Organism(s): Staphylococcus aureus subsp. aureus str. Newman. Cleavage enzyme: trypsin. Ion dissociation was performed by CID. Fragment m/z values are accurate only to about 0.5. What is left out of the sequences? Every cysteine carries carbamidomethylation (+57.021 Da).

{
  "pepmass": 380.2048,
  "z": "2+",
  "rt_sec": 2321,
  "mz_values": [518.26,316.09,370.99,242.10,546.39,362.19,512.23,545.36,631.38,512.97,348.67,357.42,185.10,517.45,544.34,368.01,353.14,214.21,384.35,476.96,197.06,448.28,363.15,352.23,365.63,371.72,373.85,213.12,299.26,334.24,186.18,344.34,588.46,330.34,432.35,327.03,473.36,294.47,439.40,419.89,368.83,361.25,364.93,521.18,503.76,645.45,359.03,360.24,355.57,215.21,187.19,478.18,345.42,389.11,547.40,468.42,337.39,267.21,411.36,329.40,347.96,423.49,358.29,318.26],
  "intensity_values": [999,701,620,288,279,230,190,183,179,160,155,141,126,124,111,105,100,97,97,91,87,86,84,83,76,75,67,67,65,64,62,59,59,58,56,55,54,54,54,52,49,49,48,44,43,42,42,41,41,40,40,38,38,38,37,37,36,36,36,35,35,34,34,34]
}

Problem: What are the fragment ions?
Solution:
  185.10 y1
  518.26 y4
  631.38 y5
  316.09 y5²⁺
  389.11 b4
  353.14 y3-H2O
  214.21 a3
  242.10 y2 or b3
  370.99 prec-H2O²⁺

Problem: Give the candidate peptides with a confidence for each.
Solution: GAIFEGR[Label:13C(6)15N(4)] [95%]

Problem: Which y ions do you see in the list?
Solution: y1, y4 and y5.